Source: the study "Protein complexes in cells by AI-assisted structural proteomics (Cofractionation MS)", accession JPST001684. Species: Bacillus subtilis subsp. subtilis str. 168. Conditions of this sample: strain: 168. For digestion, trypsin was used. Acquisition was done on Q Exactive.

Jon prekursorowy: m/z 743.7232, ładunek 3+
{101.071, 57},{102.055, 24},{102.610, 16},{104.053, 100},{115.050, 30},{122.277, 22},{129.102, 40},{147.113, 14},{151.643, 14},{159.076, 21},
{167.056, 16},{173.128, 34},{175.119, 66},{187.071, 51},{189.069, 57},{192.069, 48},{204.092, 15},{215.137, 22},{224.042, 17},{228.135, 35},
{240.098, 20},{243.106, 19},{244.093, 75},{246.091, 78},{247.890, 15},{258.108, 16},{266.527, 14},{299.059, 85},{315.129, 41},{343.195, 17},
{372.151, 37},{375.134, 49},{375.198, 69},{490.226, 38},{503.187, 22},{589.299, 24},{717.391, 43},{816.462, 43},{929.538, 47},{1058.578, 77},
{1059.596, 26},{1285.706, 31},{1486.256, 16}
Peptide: MGGEQITVQNLEIVKVDAER [0.99]
PTMs: none; Elemental formula: C94H161N27O33S; Precursor mass error: +0.3 ppm; Bonds covered: 13 of 19; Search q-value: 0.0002; Protein's organism: Bacillus subtilis
What each peak is: 101.071 = Q immonium | 102.055 = E immonium | 104.053 = M immonium | 115.050 = internal GG | 159.076 = internal GE-CO | 175.119 = y1 | 187.071 = internal GE | 189.069 = b2 | 215.137 = internal IT | 228.135 = internal VQ | 240.098 = internal EQ-H2O | 243.106 = internal QN | 244.093 = internal GGE | 246.091 = b3 | 258.108 = internal EQ | 315.129 = internal GEQ | 343.195 = internal QIT | 372.151 = internal GGEQ | 375.134 = b4 | 375.198 = y3 | 490.226 = y4 | 503.187 = b5 | 589.299 = y5 | 717.391 = y6 | 816.462 = y7 | 929.538 = y8 | 1058.578 = y9 | 1285.706 = y11